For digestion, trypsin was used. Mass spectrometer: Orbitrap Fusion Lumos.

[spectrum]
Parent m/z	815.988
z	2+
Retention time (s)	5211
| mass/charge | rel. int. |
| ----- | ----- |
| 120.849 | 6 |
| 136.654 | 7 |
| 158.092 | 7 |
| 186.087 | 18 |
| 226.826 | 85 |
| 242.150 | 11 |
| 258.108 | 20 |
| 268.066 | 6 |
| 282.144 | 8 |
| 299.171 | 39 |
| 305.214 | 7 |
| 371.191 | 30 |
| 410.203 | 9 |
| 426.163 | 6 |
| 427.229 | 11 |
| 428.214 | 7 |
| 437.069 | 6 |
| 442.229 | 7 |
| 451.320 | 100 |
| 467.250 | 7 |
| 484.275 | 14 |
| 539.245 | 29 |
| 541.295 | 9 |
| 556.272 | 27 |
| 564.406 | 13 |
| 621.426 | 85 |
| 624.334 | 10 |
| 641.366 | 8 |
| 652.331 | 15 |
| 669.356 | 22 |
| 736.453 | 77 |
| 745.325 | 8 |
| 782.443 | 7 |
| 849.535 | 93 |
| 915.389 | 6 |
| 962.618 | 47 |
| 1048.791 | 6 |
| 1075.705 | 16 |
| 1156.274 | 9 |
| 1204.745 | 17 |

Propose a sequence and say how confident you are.
NALQELIIDGIK[+304.2071] (secure, 99%)

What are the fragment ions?
  158.092 a2
  186.087 b2
  242.150 internal-LQ
  258.108 internal-QE
  282.144 b3-NH3
  299.171 b3
  305.214 cleaved tag
  371.191 internal-LQE
  410.203 b4-NH3
  427.229 b4
  442.229 internal-ALQE
  451.320 y1
  484.275 internal-LQEL
  539.245 b5-NH3
  556.272 b5
  564.406 y2
  621.426 y3
  641.366 a6
  652.331 b6-NH3
  669.356 b6
  736.453 y4
  782.443 b7
  849.535 y5
  962.618 y6
  1075.705 y7
  1204.745 y8

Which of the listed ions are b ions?
b2, b3, b4, b5, b6 and b7.